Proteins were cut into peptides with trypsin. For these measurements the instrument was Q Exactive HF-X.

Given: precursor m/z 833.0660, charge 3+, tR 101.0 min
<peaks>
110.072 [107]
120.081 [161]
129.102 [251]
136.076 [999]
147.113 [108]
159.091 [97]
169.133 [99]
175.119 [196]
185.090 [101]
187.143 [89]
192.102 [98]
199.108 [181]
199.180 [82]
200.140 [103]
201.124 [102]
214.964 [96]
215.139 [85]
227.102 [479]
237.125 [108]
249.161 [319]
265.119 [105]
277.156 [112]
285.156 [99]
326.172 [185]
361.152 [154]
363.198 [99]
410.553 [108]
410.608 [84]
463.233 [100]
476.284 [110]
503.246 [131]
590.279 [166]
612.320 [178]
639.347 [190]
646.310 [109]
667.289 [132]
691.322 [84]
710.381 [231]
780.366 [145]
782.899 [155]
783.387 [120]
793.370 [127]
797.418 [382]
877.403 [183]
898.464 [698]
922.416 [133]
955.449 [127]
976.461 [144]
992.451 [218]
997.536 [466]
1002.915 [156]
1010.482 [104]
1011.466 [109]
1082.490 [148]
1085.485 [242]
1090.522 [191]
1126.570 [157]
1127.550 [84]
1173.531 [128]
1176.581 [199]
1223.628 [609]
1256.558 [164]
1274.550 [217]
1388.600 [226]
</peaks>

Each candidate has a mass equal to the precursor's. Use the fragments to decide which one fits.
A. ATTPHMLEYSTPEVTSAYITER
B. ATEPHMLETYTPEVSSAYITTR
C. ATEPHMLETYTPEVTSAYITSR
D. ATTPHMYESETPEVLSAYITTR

C, i.e. ATEPHMLETYTPEVTSAYITSR.

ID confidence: 0.99
Peak identities: {"110.07": "H immonium", "136.08": "Y immonium", "175.12": "y1", "187.14": "int IT-CO", "199.11": "int TP", "201.12": "int VT", "215.14": "int IT", "227.10": "int EP", "237.13": "int TY-CO", "249.16": "int YI-CO", "265.12": "int TY", "277.16": "int YI", "326.17": "int PEV", "363.20": "y3", "476.28": "y4", "612.32": "y11++", "639.35": "y5", "667.29": "b6", "710.38": "y6", "780.37": "b7", "797.42": "y7", "898.46": "y8", "992.45": "b9-H2O", "997.54": "y9", "1011.47": "b18++", "1126.57": "y10", "1173.53": "b10", "1223.63": "y11", "1256.56": "b11-H2O"}